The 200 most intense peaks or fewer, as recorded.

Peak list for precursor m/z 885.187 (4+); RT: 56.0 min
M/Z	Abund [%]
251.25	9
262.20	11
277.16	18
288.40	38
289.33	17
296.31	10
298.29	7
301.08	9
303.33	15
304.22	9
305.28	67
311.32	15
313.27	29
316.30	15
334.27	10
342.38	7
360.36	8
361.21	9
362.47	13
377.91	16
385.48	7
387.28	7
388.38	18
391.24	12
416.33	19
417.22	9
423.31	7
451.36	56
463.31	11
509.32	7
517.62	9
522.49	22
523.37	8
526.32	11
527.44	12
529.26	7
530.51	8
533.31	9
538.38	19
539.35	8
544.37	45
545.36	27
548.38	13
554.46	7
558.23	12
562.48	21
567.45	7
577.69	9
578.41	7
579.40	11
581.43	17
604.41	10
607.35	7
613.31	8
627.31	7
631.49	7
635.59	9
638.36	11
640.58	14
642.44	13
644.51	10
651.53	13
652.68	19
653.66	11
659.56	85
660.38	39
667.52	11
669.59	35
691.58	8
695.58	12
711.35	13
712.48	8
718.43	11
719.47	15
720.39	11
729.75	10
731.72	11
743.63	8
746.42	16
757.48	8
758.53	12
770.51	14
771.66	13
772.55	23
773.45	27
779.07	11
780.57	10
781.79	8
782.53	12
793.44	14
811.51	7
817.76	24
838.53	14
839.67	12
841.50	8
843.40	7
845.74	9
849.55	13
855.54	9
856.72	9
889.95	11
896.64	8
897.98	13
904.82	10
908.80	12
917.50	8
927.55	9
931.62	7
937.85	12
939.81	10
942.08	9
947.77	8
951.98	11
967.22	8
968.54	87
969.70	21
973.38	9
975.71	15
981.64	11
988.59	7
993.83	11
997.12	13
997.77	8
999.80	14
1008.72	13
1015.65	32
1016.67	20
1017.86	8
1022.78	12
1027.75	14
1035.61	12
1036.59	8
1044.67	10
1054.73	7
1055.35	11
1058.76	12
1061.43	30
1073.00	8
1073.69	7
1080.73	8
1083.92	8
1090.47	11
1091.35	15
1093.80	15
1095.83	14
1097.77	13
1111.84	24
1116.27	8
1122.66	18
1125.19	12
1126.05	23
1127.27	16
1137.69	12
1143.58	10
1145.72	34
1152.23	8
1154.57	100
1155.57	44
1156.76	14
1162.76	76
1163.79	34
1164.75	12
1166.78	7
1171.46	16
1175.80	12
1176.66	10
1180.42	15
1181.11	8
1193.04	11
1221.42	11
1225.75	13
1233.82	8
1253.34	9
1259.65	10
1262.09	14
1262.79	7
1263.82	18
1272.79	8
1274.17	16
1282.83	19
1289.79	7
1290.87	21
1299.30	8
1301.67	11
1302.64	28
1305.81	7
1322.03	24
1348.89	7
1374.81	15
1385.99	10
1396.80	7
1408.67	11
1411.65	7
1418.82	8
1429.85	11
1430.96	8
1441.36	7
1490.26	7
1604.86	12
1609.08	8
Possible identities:
1) (itraq8)-M(ox)NESDAWFEEK(itraq8)QQQFENLDQQLR - 99%
Elemental formula: C139[13C]14H233N41[15N]2O51S; Theoretical neutral mass: 3536.7092 Da; Share of listed intensity explained: 27%; Bonds covered: 15 of 22; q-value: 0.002
Assigned peaks: 288.40 y2, 416.33 y3, 538.38 a2, 544.37 y4, 659.56 y5, 660.38 y5 M+1, 695.58 b3, 772.55 y6, 782.53 b4, 968.54 b6, 969.70 b6 M+1, 997.77 y8-H2O, 1015.65 y8, 1016.67 y8 M+1, 1054.73 y14²⁺, 1145.72 y9-NH3, 1154.57 b7, 1155.57 b7 M+1, 1162.76 y9, 1163.79 y9 M+1, 1193.04 y16²⁺, 1290.87 y10, 1301.67 b8, 1418.82 y11

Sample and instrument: The sample material stems from Rattus rattus. Sample details: material: INS-1E insulinoma cells; strain: INS-1E. Enzymatic digestion was performed using trypsin. Which instrument and fragmentation? LTQ Orbitrap Velos and CID. Fragment masses are of low resolution, good to about 0.5 m/z.